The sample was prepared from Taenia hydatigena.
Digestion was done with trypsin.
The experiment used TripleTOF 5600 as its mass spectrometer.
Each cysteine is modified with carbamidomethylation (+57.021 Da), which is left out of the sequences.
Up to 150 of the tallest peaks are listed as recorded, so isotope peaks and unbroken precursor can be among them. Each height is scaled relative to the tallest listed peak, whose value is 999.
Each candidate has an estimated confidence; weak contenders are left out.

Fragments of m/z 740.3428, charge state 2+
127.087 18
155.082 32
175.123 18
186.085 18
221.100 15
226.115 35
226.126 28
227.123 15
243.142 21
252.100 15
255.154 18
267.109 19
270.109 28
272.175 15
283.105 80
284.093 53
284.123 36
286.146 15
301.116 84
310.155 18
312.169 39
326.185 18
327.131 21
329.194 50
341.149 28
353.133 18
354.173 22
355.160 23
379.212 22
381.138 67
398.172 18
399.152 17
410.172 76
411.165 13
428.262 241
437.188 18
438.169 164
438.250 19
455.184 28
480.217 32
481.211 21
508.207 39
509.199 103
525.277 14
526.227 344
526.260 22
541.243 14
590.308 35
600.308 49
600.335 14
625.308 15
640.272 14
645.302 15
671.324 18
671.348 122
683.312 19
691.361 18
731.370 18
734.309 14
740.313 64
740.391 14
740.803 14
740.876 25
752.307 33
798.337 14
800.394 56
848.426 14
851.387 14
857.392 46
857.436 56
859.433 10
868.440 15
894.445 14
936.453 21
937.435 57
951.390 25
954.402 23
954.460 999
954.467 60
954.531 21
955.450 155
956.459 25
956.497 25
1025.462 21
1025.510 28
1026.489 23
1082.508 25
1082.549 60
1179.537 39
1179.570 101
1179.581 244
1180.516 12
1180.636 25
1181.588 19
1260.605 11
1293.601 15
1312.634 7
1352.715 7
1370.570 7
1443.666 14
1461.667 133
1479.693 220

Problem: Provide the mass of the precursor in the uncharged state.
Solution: 1478.671 Da, from (m/z − 1.00728) × 2.

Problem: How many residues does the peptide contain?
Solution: 16 residues long.

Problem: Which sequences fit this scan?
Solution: QGDPGAPGEAGDVGPR
Match probability: 0.99

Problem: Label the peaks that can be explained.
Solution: 175.123 [y1], 272.175 [y2], 329.194 [y3], 428.262 [y4], 600.308 [y6], 671.348 [y7], 800.394 [y8], 954.467 [y10], 1025.510 [y11], 1082.508 [y12], 1179.570 [y13], 186.085 [b2], 301.116 [b3], 398.172 [b4], 455.184 [b5], 526.227 [b6], 312.169 [y3-NH3], 525.277 [y5-H2O], 526.260 [y5-NH3], 936.453 [y10-H2O], 937.435 [y10-NH3], 283.105 [b3-H2O], 284.093 [b3-NH3], 381.138 [b4-NH3], 438.169 [b5-NH3], 508.207 [b6-H2O], 509.199 [b6-NH3], 1479.693 [p], 270.109 [internal GDP], 284.123 [internal PGE], 327.131 [internal GDPG], 341.149 [internal DPGA], 355.160 [internal APGE]

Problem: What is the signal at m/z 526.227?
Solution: m/z: 526.227 | Ion: b6 | Description: the first 6 residues (QGDPGA), charge 1+